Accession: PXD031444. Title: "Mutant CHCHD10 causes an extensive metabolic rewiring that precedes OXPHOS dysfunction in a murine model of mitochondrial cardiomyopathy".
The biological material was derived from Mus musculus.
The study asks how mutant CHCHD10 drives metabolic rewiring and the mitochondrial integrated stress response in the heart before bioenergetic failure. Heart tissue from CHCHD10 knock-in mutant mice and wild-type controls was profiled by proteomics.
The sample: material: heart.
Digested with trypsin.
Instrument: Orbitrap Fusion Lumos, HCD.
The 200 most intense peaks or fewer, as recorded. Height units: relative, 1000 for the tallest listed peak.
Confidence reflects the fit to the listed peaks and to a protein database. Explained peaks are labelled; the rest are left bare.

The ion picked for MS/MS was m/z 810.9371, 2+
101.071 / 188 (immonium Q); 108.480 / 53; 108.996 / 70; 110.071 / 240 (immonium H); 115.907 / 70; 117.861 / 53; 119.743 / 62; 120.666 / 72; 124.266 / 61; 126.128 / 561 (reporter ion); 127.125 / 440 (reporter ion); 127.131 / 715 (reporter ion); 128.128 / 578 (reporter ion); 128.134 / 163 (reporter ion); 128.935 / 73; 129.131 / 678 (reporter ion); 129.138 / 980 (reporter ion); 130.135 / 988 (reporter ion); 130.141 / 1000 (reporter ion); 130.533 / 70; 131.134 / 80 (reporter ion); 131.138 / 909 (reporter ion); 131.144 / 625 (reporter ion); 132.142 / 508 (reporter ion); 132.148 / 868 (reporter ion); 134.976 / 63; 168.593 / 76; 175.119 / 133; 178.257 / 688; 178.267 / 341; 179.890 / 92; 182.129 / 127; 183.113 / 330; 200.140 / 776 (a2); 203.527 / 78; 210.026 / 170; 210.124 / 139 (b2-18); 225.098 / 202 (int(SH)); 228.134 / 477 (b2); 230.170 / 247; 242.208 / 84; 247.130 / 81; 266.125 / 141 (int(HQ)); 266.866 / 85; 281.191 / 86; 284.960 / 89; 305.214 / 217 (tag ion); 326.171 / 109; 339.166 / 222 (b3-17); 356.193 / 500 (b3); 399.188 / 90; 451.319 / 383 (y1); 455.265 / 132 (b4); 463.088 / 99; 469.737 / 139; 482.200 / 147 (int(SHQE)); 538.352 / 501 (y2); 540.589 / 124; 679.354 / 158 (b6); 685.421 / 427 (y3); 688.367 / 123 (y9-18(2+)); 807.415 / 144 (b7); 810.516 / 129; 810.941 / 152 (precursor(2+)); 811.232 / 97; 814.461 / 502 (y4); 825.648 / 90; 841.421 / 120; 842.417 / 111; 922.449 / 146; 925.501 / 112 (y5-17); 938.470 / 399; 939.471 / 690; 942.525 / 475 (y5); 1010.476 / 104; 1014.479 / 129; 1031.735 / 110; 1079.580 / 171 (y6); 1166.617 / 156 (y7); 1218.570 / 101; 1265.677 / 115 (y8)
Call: NIQVSHQEFSK[+304.2071] - 99%
Monoisotopic mass: 1619.8592 Da
Matched intensity: 72%
Cleavages seen: 9 of 10
Protein: Programmed cell death 6-interacting protein (Pdcd6ip, Q9WU78)
Location: 628-638